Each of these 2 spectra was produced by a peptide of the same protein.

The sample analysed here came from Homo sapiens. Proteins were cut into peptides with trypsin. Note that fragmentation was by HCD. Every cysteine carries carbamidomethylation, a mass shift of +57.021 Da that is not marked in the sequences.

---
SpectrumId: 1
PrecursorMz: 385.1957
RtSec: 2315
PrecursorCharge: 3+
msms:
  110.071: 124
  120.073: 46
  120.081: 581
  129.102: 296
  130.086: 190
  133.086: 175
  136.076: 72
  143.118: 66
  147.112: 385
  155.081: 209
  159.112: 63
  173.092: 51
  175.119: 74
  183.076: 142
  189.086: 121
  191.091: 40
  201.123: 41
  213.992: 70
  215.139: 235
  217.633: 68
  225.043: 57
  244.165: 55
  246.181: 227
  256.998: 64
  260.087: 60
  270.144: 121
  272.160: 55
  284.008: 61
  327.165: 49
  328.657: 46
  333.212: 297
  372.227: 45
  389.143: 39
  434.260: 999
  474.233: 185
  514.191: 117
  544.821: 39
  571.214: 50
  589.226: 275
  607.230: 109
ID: EAFSDGITSVK (99%)
Fragment ions: y1 +K = 147.112; y2 +V = 246.181; y3 +S = 333.212; y4 +T = 434.260; y4 2+ = 217.633; b6 = 607.230; y1-H2O = 129.102; y1-NH3 = 130.086; b2-H2O = 183.076; b6-H2O = 589.226; a2 = 173.092; int(TS) = 189.086; int(IT) = 215.139; int(SDG) = 260.087; int(GIT) = 272.160; imm. F = 120.081

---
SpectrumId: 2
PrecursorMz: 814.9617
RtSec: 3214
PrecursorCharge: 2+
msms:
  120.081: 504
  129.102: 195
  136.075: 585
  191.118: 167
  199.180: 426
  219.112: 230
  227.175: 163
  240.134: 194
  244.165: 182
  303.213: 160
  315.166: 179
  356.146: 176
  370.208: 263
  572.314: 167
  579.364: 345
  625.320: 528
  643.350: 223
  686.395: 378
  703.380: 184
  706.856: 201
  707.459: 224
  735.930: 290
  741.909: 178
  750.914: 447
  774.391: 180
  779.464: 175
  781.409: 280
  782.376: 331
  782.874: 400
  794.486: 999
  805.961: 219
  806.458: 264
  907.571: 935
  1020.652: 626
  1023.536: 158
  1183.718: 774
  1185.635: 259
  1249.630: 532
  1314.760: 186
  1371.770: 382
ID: ASVGMYLISKYIRK (99%)
Fragment ions: y2 +RK = 303.213; y4 +YI = 579.364; y5 +K = 707.459; y6 +S = 794.486; y7 +I = 907.571; y8 +L = 1020.652; y9 +Y = 1183.718; y10 +M = 1314.760; y11 +G = 1371.770; y11 2+ = 686.395; y12 2+ +V = 735.930; b4 = 315.166; b13 2+ = 741.909; y1-H2O = 129.102; b3-H2O = 240.134; prec-H2O 2+ = 805.961; prec-NH3 2+ = 806.458; int(LI-CO) = 199.180; int(LI) = 227.175; imm. Y = 136.075

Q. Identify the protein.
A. Asparagine synthetase [glutamine-hydrolyzing] (ASNS, P08243).

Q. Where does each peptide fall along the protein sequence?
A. ASVGMYLISKYIRK (341-354), EAFSDGITSVK (468-478).

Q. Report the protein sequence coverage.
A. Of 561 residues, they cover 25 (4%).